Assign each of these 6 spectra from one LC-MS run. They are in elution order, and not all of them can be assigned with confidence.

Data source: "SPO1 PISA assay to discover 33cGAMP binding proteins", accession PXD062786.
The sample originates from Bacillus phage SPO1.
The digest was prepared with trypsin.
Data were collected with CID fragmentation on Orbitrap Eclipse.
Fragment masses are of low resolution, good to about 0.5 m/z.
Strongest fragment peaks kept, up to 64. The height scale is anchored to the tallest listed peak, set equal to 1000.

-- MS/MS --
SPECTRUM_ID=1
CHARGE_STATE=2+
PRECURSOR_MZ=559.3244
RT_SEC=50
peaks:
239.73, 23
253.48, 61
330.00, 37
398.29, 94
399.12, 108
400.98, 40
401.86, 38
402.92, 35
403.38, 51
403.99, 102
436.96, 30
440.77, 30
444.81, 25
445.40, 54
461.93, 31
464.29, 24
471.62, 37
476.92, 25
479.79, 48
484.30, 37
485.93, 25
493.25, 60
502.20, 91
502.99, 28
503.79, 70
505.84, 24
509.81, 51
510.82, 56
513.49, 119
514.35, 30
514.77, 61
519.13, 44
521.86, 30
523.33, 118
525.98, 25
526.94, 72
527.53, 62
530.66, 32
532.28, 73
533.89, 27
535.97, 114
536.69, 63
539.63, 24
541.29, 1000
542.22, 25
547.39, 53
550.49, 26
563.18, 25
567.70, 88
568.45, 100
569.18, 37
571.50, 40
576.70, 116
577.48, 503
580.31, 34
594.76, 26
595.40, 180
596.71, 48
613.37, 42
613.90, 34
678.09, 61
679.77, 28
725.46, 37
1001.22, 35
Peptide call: unknown

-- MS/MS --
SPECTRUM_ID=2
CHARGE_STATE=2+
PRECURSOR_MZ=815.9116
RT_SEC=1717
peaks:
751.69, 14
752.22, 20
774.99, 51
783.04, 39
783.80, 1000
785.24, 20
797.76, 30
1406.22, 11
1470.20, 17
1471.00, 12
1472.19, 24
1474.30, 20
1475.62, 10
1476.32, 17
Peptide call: [TMTpro]-STGTNNVYM[Oxidation]PAR (0.60) / something else (0.40)
What each peak is: y6+ = 752.22

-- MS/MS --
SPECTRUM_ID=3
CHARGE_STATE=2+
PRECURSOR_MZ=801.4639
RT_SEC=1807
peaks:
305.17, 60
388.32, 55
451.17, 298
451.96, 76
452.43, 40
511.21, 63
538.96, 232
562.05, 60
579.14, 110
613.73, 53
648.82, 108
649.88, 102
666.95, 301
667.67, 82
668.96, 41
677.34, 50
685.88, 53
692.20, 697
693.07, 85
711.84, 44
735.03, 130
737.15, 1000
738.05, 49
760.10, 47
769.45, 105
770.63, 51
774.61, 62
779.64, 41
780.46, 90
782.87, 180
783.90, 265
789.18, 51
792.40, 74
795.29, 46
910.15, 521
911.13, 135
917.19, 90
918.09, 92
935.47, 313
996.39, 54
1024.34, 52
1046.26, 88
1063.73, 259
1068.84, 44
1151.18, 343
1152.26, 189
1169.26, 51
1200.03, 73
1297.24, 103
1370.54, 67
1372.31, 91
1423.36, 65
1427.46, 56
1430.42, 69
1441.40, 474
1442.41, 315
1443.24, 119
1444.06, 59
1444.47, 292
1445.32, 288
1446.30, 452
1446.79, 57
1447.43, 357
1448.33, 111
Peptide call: unknown

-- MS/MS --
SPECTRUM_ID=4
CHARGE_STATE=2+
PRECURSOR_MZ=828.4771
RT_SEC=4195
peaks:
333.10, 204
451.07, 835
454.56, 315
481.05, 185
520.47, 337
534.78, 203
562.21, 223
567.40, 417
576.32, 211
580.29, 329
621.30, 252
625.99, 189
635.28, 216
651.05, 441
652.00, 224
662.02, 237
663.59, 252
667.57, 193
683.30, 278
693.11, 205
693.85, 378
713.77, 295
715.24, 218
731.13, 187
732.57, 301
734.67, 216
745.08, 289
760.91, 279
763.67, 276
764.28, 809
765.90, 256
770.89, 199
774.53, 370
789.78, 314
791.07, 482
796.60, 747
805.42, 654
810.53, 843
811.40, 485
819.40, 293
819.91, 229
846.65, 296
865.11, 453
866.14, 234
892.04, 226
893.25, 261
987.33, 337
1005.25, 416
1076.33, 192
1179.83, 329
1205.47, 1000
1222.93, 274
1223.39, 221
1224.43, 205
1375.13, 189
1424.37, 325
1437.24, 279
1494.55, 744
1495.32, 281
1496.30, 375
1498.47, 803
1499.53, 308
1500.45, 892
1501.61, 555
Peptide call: no confident match

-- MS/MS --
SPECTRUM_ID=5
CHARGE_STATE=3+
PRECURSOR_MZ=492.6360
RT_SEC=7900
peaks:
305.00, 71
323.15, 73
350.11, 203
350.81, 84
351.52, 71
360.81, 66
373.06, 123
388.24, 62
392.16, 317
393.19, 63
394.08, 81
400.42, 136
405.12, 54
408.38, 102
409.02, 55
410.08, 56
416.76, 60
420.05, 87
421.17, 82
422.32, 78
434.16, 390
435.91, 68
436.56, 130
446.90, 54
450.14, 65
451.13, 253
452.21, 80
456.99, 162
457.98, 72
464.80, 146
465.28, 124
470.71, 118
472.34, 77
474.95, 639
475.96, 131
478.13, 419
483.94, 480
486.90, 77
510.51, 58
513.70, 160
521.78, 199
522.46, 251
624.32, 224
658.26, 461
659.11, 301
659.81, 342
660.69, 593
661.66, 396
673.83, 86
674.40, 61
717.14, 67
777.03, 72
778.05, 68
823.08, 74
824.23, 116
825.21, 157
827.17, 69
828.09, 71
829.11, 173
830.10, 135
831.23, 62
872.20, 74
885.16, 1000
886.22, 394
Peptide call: none found

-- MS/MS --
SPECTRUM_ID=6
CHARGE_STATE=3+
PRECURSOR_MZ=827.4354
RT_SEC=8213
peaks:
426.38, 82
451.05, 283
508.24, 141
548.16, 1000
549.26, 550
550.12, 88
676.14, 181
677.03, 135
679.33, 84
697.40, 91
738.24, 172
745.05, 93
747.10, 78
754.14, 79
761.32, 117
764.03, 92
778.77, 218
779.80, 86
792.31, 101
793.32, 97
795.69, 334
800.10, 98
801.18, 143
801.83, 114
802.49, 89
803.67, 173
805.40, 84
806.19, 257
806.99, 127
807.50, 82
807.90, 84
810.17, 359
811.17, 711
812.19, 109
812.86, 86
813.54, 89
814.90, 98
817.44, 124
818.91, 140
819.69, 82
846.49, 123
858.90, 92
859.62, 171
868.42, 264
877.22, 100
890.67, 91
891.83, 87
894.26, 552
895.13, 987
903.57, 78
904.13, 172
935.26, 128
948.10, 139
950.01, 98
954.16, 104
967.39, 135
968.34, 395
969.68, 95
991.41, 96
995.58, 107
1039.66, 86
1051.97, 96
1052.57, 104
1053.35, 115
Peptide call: unassigned